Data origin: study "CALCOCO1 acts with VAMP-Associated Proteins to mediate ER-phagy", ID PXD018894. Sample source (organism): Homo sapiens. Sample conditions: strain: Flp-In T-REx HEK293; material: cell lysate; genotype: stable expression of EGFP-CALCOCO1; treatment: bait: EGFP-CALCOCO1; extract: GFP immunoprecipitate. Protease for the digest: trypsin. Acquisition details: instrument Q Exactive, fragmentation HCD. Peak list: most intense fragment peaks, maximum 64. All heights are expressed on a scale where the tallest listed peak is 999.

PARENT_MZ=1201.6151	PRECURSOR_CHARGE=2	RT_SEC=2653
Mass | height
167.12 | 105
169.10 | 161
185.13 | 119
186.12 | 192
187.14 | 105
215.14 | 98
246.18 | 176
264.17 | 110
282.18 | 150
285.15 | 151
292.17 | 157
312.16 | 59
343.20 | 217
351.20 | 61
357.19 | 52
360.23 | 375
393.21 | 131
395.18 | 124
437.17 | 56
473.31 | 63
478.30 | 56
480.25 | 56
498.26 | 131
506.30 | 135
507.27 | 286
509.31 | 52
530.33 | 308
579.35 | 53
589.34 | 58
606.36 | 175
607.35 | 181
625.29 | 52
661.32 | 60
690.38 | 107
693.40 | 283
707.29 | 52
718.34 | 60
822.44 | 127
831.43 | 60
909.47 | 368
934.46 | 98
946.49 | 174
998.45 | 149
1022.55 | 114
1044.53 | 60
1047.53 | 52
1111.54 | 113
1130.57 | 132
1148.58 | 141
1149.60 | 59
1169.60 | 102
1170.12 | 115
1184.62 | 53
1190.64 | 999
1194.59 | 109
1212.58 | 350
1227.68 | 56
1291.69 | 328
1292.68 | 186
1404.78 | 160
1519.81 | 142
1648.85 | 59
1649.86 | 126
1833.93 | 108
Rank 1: KYTLTM(ox)EDLTPALSEYGINVK
Confidence: firm, 99%
PTMs: oxidation on M6
Precursor mass error: +2.9 ppm
Share of listed intensity explained: 68%
Backbone bonds with an ion: 16 of 20
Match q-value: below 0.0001
Protein match: Transcription initiation factor TFIID subunit 10 (TAF10, Q12962)
Taxon: Homo sapiens
Observed mass: 2401.216 Da
Residues whose order the peaks leave open: K1-Y2, T5-M6, P11-A12, V20-K21
Peak assignments:
246.18	y2
360.23	y3
473.31	y4
530.33	y5
693.40	y6
822.44	y7
909.47	y8
1022.55	y9
1190.64	y11
1291.69	y12
1404.78	y13
1519.81	y14
1648.85	y15
292.17	b2
393.21	b3
506.30	b4
998.45	b8
1111.54	b9
1212.58	b10
343.20	y3-NH3
1047.53	y19-NH3 2+
589.34	b5-H2O
934.46	b8-CH4SO
1148.58	b10-CH4SO
264.17	a2
478.30	a4
169.10	internal-PA
185.13	internal-AL
187.14	internal-TL-CO
215.14	internal-TL
282.18	internal-PAL
285.15	internal-GIN
437.17	internal-SEYG
498.26	internal-PALSE
661.32	internal-PALSEY